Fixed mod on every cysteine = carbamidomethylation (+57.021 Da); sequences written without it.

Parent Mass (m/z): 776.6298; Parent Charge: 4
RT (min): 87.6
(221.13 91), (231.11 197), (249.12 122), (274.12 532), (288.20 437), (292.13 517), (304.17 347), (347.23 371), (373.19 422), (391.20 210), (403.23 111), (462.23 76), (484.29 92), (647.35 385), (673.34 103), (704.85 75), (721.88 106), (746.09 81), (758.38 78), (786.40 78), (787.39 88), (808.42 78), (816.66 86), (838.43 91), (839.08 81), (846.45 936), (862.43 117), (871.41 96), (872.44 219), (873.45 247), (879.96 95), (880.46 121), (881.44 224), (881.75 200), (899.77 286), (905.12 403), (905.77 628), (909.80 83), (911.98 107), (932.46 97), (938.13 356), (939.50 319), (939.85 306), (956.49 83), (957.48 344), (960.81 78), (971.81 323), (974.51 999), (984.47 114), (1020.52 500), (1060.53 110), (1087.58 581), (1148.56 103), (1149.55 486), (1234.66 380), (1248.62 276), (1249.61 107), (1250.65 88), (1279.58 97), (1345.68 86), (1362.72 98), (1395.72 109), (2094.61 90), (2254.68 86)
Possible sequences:
1. [+43.0058]-FTVAESCDRIKDEFQFLQAQYHSLK [secure]
Modifications: carbamylation on the N-terminus | Molecular formula: C138H207N37O43S | Calculated monoisotopic mass: 3102.4869 Da | Error: +1.0 ppm | Explained intensity: 51% | Cleavages seen: 12 of 24 | Species: Homo sapiens | Measured neutral mass: 3102.490 Da | Order taken from the database: E5-F14, A19-Q20, S23-K25
Matched peaks: b2-H2O+ (274.12), b2+ (292.13), y3+ (347.23), b3-H2O+ (373.19), b3+ (391.20), b4+ (462.23), y4+ (484.29), y5+ (647.35), y6-NH3+ (758.38), y7+ (846.45), b14++ (871.41), y21+++ (881.44), y22+++ (905.12), y23+++ (938.13), y8-H2O+ (956.49), y8-NH3+ (957.48), y24+++ (971.81), y8+ (974.51), y9+ (1087.58), y10+ (1234.66), y11-NH3+ (1345.68), y11+ (1362.72)

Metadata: Sampled organism(s): Homo sapiens. The sample: strain: U2OS; treatment: hydroxyurea; time: 2 h; extract: His10-SUMO-2 conjugate purification (denaturing). The protease here was trypsin. Fragmented using HCD.